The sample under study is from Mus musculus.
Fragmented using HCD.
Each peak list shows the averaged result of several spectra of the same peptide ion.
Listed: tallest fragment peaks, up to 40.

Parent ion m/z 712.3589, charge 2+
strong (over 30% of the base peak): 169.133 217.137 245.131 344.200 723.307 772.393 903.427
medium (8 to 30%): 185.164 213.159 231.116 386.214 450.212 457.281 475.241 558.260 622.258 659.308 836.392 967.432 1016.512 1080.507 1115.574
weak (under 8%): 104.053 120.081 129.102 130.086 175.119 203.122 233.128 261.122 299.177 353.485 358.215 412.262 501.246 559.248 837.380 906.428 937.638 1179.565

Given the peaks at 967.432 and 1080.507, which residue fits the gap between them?
The observed gap, 113.075, agrees with the residue mass of leucine or isoleucine (L/I), 113.084.

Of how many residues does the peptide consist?
Residues: 12.

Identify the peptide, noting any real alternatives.
IMVLMLTGDM[Oxidation]QR (secure)

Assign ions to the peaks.
imm. M 104.053; y_1 175.119; VL-CO internal 185.164; MV-CO internal 203.122; VL internal 213.159; a_2 217.137; MV internal 231.116; b_2 245.131; b_3 344.200; LML internal 358.215; y_3-CH4SO 386.214; y_3 450.212; b_4 457.281; MVLM internal 475.241; y_4-CH4SO 501.246; y_5-CH4SO 558.260; y_5 622.258; y_6-CH4SO 659.308; y_6 723.307; y_7-CH4SO 772.393; y_7 836.392; y_8-CH4SO 903.427; y_8 967.432; y_9-CH4SO 1016.512; y_9 1080.507; y_10-CH4SO 1115.574

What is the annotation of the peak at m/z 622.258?
Ion: y_5. m/z: 622.258. Corresponds to the last 5 residues (GDMQR), charge 1+.

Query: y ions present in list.
y1, y3, y5, y6, y7, y8 and y9.